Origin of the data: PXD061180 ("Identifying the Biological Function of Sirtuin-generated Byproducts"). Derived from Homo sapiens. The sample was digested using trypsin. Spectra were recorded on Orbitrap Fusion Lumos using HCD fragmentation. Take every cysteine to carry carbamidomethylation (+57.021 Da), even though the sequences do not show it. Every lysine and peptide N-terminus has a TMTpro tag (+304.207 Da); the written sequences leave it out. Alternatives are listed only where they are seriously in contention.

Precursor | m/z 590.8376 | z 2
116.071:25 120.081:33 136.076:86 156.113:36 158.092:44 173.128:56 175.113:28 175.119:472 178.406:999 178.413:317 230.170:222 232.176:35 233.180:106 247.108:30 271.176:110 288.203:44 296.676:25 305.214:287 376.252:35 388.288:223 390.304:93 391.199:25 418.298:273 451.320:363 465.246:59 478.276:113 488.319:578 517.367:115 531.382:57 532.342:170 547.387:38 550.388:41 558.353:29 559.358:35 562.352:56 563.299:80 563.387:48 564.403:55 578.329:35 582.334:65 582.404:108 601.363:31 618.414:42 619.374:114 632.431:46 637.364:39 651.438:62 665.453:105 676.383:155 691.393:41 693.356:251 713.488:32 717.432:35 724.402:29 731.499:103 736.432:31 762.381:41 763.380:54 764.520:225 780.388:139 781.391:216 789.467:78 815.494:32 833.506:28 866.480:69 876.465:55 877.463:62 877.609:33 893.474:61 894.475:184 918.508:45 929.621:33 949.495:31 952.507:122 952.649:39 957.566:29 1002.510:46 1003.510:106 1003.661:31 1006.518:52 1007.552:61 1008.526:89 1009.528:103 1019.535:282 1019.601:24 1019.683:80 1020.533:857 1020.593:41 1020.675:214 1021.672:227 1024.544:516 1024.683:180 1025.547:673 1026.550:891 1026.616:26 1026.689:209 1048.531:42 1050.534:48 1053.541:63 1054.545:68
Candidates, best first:
#1 CLDSILR - 75%
#2 anything else - 25%
Neutral mass: 1179.661 Da
Assigned peaks: 158.092 -> y1-NH3, 175.119 -> y1, 271.176 -> y2-NH3, 288.203 -> y2, 305.214 -> whole tag, 465.246 -> b1, 488.319 -> y4, 578.329 -> b2, 693.356 -> b3, 762.381 -> b4-H2O, 780.388 -> b4, 893.474 -> b5